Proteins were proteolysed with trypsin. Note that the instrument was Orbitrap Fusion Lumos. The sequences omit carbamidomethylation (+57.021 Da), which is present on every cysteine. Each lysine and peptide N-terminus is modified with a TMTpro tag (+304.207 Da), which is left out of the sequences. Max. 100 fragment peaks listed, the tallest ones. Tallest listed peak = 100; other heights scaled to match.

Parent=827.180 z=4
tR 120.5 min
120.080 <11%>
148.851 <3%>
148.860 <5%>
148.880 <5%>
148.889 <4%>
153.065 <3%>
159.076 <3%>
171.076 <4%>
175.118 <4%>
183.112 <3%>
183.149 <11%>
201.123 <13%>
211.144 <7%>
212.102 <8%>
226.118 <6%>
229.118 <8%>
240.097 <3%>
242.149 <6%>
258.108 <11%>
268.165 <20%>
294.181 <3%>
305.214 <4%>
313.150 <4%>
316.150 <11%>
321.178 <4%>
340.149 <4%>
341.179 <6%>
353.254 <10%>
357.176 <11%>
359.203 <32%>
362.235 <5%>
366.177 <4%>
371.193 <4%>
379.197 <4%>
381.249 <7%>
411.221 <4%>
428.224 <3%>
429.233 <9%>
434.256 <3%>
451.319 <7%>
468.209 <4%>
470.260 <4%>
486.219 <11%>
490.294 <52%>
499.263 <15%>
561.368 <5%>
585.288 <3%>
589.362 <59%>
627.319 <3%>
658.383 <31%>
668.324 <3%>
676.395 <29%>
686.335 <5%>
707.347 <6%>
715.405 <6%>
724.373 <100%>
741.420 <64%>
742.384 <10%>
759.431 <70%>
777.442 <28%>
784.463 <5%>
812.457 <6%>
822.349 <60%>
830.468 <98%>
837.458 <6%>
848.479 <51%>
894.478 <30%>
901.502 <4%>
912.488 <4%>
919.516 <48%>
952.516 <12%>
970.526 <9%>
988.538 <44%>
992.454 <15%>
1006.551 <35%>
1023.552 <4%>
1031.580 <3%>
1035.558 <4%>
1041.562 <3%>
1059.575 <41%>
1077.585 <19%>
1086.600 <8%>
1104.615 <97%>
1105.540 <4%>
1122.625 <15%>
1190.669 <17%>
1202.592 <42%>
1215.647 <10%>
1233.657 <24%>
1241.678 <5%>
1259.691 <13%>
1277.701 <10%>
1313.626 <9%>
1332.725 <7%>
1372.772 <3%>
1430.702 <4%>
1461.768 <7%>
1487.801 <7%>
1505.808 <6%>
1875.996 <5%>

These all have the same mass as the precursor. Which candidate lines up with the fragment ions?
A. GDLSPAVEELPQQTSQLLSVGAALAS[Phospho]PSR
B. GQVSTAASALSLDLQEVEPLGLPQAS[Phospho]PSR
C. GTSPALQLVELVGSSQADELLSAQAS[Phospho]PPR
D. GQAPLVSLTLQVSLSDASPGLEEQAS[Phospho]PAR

GQVSTAASALSLDLQEVEPLGLPQAS[Phospho]PSR (B).

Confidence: 99%
Ion assignments:
159.076  internal AS
175.118  y1
183.112  internal LS-H2O
183.149  internal PL-CO
201.123  internal LS
211.144  internal PL
226.118  internal PQ
229.118  internal LD
240.097  internal QE-H2O
242.149  internal LQ
258.108  internal QE
268.165  internal PLG
305.214  cleaved tag
316.150  internal SLD
357.176  internal DLQ
359.203  y3
362.235  b1
371.193  internal LQE
381.249  internal PLGL
428.224  y4-H3PO4
429.233  internal LSLD
470.260  internal LDLQ
486.219  internal DLQE
490.294  b2
499.263  y5-H3PO4
561.368  a3
589.362  b3
627.319  y6-H3PO4
658.383  b4-H2O
676.395  b4
707.347  y13-NH3(2+)
724.373  y7-H3PO4
759.431  b5-H2O
777.442  b5
822.349  y7
830.468  b6-H2O
837.458  y8-H3PO4
848.479  b6
894.478  y9-H3PO4
901.502  b7-H2O
919.516  b7
988.538  b8-H2O
992.454  y9
1006.551  b8
1059.575  b9-H2O
1077.585  b9
1104.615  y11-H3PO4
1105.540  y10
1190.669  b10
1202.592  y11
1233.657  y12-H3PO4
1259.691  b11-H2O
1277.701  b11
1313.626  y12-H2O
1332.725  y13-H3PO4
1372.772  b12-H2O
1430.702  y13
1461.768  y14-H3PO4
1487.801  b13-H2O
1505.808  b13
1875.996  b16